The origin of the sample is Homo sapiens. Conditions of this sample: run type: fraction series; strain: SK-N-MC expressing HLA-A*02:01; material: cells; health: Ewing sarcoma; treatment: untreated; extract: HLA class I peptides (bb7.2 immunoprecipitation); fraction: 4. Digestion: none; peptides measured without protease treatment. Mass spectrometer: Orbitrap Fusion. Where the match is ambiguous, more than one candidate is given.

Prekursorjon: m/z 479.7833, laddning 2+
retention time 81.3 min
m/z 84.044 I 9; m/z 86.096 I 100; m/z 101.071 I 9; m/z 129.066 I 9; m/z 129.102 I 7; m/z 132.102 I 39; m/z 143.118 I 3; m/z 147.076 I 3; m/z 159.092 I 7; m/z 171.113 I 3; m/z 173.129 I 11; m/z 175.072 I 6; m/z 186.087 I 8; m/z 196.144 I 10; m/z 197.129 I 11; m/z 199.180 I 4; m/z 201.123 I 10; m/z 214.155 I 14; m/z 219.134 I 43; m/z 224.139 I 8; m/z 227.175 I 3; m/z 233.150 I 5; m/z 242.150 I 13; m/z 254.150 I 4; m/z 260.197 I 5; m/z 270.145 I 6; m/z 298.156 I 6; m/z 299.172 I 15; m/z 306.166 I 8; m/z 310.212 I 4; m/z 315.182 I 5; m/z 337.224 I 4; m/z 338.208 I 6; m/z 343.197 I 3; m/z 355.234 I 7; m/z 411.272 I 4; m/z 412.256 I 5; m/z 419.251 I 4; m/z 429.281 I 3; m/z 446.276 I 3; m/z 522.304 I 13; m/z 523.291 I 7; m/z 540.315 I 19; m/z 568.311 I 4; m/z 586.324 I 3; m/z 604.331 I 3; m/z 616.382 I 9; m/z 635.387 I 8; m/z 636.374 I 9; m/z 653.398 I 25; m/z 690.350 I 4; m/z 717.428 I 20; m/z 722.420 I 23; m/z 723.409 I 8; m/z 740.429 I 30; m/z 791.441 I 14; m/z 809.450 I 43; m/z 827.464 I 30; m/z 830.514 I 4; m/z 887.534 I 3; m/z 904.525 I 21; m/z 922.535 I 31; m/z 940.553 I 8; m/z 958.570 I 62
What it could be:
1) QIIGQLSSL	firm
Modified residues: none; Monoisotopic mass: 957.5495 Da; Share of listed intensity explained: 66%; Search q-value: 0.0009; From protein: Origin recognition complex subunit 2 (ORC2, Q13416); Location: 407-415; Protein's organism: Homo sapiens; Residues whose order the peaks leave open: Q1-I2
Ions assigned:
ion	m/z
immonium L/I	86.096
y2+	219.134
b8-H2O+	809.450
y1+	132.102
b8+	827.464
b7+	740.429
b6+	653.398
b7-H2O+	722.420
b5+	540.315
internal-IGQ	299.172
a2+	214.155
b2+	242.150
b5-H2O+	522.304
y2-H2O+	201.123
immonium Q-NH3	84.044
b6-NH3+	636.374
a1+	101.071
y3+	306.166
internal-GQ	186.087
b2-H2O+	224.139
b7-NH3+	723.409
b6-H2O+	635.387
b3+	355.234
b5-NH3+	523.291
b3-NH3+	338.208
internal-SS	175.072
b4+	412.256
y4+	419.251
b3-H2O+	337.224
internal-II-CO	199.180
internal-SS-CO	147.076
internal-II	227.175
internal-IG	171.113
y6-H2O+	586.324
y6+	604.331
internal-IG-CO	143.118